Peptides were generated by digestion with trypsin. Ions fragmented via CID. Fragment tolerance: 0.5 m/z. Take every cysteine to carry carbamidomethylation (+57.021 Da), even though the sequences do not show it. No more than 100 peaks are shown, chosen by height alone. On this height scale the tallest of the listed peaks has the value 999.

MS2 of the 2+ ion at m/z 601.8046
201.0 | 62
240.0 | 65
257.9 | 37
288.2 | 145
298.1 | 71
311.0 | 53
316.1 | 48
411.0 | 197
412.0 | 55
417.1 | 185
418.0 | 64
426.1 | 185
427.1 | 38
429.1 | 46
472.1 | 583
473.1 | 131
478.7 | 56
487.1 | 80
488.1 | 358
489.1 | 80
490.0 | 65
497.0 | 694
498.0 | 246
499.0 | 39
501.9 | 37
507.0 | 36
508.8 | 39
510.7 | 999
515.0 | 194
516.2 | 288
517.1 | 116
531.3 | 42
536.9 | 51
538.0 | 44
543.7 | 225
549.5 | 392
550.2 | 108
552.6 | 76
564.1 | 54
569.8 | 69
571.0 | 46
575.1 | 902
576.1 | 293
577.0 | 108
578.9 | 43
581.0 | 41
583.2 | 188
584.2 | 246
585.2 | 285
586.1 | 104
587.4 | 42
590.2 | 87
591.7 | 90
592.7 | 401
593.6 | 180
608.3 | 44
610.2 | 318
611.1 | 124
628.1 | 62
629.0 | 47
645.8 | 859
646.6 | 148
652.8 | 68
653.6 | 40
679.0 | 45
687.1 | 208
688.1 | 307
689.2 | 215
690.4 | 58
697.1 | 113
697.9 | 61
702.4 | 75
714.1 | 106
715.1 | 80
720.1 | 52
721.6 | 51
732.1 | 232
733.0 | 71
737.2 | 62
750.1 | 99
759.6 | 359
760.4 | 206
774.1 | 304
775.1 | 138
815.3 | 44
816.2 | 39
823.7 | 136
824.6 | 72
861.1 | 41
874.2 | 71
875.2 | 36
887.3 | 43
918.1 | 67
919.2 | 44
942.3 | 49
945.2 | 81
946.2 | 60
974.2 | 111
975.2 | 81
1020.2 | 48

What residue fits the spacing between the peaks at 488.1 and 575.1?
Here the gap is 87.0, a match for serine (S) with its residue mass of 87.0.

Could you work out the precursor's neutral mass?
1201.595 Da, obtained as 2 × (m/z − 1.00728).

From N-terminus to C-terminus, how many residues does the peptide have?
A total of 11 residues.

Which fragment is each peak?
417.1  y3+
488.1  y4+
575.1  y5+
688.1  y6+
759.6  y7+
945.2  y9+
257.9  b2+
515.0  b5+
628.1  b6+
240.0  b2-H2O+
311.0  b3-H2O+
426.1  b4-H2O+
497.0  b5-H2O+
610.2  b6-H2O+
697.1  b7-H2O+
288.2  y2+ or y5++
592.7  precursor-H2O++
418.0  y3+ iso1
489.1  y4+ iso1
576.1  y5+ iso1
760.4  y7+ iso1
946.2  y9+ iso1

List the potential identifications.
EQADALSAELR 99%

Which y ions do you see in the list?
y3, y4, y5, y6, y7 and y9.

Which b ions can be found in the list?
b2, b5 and b6.

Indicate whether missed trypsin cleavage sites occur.
No, none.